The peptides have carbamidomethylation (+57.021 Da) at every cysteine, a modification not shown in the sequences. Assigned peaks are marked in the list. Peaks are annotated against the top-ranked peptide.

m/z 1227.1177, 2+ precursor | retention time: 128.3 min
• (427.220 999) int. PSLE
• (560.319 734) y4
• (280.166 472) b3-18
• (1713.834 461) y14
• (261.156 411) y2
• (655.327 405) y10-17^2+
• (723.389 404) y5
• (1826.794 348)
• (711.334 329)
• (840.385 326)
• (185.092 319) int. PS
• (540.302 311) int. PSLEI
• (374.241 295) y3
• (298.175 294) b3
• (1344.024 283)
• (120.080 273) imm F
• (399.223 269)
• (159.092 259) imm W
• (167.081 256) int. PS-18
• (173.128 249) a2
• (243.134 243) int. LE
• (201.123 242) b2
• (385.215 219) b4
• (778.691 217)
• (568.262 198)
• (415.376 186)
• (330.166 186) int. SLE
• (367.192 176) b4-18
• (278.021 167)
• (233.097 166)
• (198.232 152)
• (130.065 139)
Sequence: SIPSLEIDNASVLDEFYWLNK
Match probability: 0.90
Lower-ranked matches: -
Modifications: none | Formula: C113H169N25O36 | Theoretical neutral mass: 2452.2162 Da | Intensity explained: 72% | Cleavages seen: 8 of 20

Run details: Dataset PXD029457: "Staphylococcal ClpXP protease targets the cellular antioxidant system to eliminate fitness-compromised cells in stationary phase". The sample under study is from Staphylococcus aureus. Protease for the digest: trypsin. The mass spectrometer was Orbitrap Fusion Lumos.